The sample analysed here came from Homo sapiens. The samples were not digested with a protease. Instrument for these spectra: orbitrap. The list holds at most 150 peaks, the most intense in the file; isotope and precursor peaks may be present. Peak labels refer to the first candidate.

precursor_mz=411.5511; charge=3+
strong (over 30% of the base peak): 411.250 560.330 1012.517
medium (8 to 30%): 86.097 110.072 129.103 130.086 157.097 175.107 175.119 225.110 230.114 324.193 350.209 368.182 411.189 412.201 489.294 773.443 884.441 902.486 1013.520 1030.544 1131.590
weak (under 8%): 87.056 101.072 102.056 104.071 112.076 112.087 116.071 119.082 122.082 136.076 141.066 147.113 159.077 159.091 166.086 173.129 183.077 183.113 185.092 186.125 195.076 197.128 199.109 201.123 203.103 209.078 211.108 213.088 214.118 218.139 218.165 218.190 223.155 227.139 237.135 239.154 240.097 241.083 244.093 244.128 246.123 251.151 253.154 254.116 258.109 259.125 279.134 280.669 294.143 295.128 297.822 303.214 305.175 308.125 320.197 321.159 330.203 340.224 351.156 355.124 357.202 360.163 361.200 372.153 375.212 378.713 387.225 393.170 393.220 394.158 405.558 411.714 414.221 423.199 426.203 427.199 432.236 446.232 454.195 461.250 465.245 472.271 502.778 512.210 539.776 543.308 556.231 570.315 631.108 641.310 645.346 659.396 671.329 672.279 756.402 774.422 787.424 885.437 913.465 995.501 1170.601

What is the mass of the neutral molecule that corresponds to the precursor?
1231.631 Da, found by subtracting 1.00728 from the m/z and multiplying the difference by 3.

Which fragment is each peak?
147.11	y1 +K
303.21	y2 +R
489.29	y3 +W
560.33	y4 +A
280.67	y4(2+)
659.40	y5 +V
330.20	y5(2+)
773.44	y6 +N
387.23	y6(2+)
902.49	y7 +E
1030.54	y8 +Q
1131.59	y9 +T
203.10	b2 +TT
129.10	y1-18
130.09	y1-17
472.27	y3-17
543.31	y4-17
378.71	y6-17(2+)
185.09	b2-18
556.23	b5-18
175.11	a2
186.13	NV-28 internal
214.12	NV internal
230.11	TQ internal
240.10	QE-18 internal
244.09	EN internal
258.11	QE internal
372.15	QEN internal
87.06	immonium N
101.07	immonium Q
102.06	immonium E
112.09	immonium R-17
159.09	immonium W

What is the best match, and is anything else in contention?
1) TTQENVAWRK - 99%

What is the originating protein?
Ubiquinol-cytochrome-c reductase complex assembly factor 3 (UQCC3, Q6UW78), residues 69 to 78.

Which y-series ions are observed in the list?
y1, y2, y3, y4, y5, y6, y7, y8 and y9.

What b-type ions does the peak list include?
b2.

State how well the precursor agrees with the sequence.
Compared with the calculated m/z (411.5509), the error amounts to +0.4 ppm.